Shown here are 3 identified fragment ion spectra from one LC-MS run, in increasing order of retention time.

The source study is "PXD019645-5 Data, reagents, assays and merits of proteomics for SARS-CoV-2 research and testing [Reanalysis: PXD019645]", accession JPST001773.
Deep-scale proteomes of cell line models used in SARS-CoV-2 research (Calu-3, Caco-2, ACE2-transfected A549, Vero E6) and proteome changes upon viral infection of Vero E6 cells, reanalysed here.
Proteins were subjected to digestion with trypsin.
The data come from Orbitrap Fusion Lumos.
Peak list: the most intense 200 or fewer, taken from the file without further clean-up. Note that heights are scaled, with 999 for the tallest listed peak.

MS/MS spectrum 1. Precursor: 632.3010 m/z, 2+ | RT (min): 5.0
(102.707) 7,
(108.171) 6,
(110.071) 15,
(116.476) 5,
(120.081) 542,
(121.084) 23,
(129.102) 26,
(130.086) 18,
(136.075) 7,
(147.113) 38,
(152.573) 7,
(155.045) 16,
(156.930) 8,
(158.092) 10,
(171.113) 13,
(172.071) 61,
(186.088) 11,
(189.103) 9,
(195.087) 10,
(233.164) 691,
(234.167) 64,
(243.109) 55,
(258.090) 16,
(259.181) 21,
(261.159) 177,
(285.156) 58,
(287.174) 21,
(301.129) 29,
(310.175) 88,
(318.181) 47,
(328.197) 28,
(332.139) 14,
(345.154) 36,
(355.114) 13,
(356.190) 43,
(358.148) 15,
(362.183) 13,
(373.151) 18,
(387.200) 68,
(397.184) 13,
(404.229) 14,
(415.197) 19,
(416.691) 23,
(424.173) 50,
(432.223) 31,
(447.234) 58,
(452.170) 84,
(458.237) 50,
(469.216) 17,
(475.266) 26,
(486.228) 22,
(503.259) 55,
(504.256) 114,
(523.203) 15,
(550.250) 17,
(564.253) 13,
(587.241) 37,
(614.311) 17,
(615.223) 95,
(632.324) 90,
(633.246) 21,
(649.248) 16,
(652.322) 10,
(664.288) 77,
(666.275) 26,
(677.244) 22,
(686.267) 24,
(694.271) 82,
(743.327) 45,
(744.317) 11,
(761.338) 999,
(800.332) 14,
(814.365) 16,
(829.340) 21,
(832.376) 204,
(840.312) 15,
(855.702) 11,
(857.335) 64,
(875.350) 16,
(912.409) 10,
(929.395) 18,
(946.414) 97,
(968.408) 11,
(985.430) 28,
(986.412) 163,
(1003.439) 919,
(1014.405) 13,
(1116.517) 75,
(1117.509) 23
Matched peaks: [(761.338, "y6"), (1003.439, "y9"), (233.164, "a2"), (120.081, "imm. F"), (832.376, "y7"), (261.159, "b2"), (986.412, "y9-NH3"), (504.256, "y4"), (946.414, "y8"), (310.175, "y2"), (452.170, "internal PC[+57.0215]GH"), (664.288, "y5"), (1116.517, "y10"), (234.167, "a2 M+1"), (172.071, "internal GN"), (447.234, "y3"), (285.156, "internal LGN"), (243.109, "internal GNA"), (503.259, "b5"), (318.181, "b3"), (356.190, "internal LGNA"), (147.113, "y1"), (432.223, "b4"), (301.129, "internal HY"), (475.266, "a5"), (129.102, "y1-H2O"), (416.691, "y7²⁺"), (121.084, "imm. F M+1"), (415.197, "b4-NH3"), (130.086, "y1-NH3"), (929.395, "y8-NH3"), (258.090, "internal PC[+57.0215]"), (110.071, "imm. H"), (358.148, "internal GHY"), (404.229, "a4"), (800.332, "b8-NH3"), (171.113, "internal LG"), (355.114, "internal C[+57.0215]GH"), (744.317, "y6-NH3"), (186.088, "internal NA"), (195.087, "internal GH"), (158.092, "internal NA-CO"), (136.075, "imm. Y")]
Rank 1: FLGNAPC[+57.0215]GHYK (99%)
Mass error: +0.6 ppm
Cleavages seen: 10 of 10

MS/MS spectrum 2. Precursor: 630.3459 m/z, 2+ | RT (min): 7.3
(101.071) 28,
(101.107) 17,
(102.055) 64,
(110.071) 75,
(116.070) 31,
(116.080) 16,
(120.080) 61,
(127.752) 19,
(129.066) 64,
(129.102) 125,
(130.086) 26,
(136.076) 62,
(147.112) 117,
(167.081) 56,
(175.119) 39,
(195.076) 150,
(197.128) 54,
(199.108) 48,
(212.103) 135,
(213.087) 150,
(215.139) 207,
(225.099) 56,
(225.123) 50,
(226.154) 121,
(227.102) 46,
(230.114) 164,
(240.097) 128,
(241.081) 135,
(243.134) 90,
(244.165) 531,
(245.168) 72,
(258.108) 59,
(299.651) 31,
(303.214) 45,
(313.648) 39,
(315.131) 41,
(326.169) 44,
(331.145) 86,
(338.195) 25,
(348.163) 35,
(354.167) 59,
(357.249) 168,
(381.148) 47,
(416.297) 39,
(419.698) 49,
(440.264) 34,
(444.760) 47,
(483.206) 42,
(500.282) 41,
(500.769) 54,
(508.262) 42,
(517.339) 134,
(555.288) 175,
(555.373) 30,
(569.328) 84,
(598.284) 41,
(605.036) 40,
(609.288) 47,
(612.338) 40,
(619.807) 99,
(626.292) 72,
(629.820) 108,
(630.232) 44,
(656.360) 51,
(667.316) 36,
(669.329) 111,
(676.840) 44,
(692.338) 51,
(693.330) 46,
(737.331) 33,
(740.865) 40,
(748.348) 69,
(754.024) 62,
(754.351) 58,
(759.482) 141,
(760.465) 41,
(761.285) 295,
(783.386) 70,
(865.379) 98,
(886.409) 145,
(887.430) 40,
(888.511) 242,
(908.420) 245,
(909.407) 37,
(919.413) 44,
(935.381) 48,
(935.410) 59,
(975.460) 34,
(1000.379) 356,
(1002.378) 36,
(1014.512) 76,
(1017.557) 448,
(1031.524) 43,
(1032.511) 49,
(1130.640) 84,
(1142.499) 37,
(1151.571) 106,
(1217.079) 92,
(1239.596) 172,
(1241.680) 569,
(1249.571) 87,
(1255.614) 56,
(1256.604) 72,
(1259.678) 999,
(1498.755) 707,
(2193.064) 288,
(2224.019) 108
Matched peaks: [(1259.678, "parent"), (1017.557, "y8"), (888.511, "y7"), (215.139, "a2"), (517.339, "y4"), (129.102, "y1-H2O"), (147.112, "y1"), (243.134, "b2"), (1130.640, "y9"), (102.055, "a1"), (354.167, "b3-H2O"), (500.769, "y8-NH3²⁺"), (225.123, "b2-H2O"), (444.760, "y7²⁺"), (303.214, "y2"), (483.206, "b4-H2O"), (416.297, "y3"), (130.086, "y1-NH3"), (101.107, "imm. K")]
Rank 1: ELEEEITLRK (99%)
Mass error: +0.3 ppm
Cleavages seen: 7 of 9

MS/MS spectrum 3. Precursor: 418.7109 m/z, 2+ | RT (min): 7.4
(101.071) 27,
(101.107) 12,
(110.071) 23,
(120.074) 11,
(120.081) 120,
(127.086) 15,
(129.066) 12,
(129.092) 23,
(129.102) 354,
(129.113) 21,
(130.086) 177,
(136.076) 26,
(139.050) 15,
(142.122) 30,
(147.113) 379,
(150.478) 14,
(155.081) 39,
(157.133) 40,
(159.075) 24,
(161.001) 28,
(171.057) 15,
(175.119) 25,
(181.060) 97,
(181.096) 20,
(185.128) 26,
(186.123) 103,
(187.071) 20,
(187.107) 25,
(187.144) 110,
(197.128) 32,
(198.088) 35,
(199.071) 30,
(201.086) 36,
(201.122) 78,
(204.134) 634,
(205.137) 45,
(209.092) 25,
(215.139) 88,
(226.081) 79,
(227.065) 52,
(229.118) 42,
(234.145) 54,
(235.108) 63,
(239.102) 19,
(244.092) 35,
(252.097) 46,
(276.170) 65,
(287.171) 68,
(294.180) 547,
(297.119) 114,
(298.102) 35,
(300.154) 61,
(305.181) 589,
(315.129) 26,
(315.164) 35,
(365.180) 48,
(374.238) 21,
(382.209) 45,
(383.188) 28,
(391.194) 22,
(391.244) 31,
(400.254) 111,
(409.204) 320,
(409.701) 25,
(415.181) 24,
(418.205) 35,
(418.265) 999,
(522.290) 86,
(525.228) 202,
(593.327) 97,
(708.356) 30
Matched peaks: [(294.180, "y2"), (147.113, "y1"), (129.102, "y1-H2O"), (409.204, "y3"), (525.228, "b5-H2O"), (130.086, "y1-NH3"), (120.081, "imm. F"), (297.119, "b3-H2O"), (593.327, "y5"), (522.290, "y4"), (226.081, "b2-H2O"), (201.122, "internal LD-CO"), (276.170, "y2-H2O"), (300.154, "internal DAL"), (227.065, "b2-NH3"), (229.118, "internal LD"), (157.133, "internal AL-CO"), (298.102, "b3-NH3"), (244.092, "b2"), (708.356, "y6"), (101.071, "a1"), (315.129, "b3"), (185.128, "internal AL"), (415.181, "internal DALD"), (159.075, "internal DA-CO"), (391.194, "y3-H2O"), (187.071, "internal DA"), (101.107, "imm. K")]
Rank 1: QDALDFK (99%)
Mass error: -0.4 ppm
Cleavages seen: 6 of 6